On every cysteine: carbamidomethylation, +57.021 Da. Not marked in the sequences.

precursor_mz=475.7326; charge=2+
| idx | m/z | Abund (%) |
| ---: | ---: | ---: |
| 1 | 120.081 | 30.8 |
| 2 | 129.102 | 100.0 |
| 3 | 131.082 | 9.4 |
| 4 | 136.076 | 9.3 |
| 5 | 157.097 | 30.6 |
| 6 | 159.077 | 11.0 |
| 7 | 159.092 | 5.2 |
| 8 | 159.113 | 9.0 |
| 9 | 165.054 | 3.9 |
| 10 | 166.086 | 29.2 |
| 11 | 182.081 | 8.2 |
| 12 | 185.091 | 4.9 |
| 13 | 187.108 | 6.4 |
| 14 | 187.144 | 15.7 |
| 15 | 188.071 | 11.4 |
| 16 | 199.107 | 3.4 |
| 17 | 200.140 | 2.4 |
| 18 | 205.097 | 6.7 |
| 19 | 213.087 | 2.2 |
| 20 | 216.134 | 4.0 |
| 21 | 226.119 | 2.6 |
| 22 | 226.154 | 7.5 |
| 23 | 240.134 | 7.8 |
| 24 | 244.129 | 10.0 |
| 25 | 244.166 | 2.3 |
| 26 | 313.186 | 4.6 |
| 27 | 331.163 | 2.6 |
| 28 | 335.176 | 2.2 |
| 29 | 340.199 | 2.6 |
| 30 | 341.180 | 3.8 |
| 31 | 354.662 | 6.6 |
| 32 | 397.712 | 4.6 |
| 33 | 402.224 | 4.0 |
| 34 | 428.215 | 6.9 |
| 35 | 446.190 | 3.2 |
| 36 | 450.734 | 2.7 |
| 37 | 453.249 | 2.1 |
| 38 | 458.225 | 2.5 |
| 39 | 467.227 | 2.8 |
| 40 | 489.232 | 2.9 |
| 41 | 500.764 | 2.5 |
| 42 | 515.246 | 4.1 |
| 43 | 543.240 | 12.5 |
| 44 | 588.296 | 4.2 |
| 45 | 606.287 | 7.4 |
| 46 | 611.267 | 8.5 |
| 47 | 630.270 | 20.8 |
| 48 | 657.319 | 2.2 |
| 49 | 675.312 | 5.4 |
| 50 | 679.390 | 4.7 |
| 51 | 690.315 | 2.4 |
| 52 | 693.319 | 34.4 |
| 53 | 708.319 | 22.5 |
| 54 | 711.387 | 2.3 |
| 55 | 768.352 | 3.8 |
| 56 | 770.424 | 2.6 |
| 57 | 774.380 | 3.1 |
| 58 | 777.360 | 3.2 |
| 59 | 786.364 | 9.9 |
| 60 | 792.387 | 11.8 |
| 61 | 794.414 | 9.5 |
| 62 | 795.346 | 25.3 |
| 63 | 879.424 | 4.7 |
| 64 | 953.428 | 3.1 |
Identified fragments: 205.10 y1 +W; 606.29 y5; 693.32 y6 +S; 792.39 y7 +V; 879.42 y8 +S; 159.08 b2 +AS; 588.30 b6; 675.31 y6-18; 774.38 y7-18; 240.13 b3-18; 131.08 a2; 159.09 imm. W
Proposed sequence: ASVSKDGTW 99%
Molecular formula: C41H63N11O15 | Cleavages seen: 6 of 8 | Protein: Transducin beta-like protein 2 (TBL2, Q9Y4P3) | Protein positions: 295-303 | Species: Homo sapiens | Peptide ends: one end was not made by the enzyme | Order taken from the database: K5-D6, G7-T8

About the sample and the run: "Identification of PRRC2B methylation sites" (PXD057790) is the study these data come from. The analysed material came from Homo sapiens. Sample details: strain: HEK 293T; extract: chymotrypsin digest. Enzymatic digestion was performed using chymotrypsin. MS instrument: Q Exactive | fragmentation: HCD.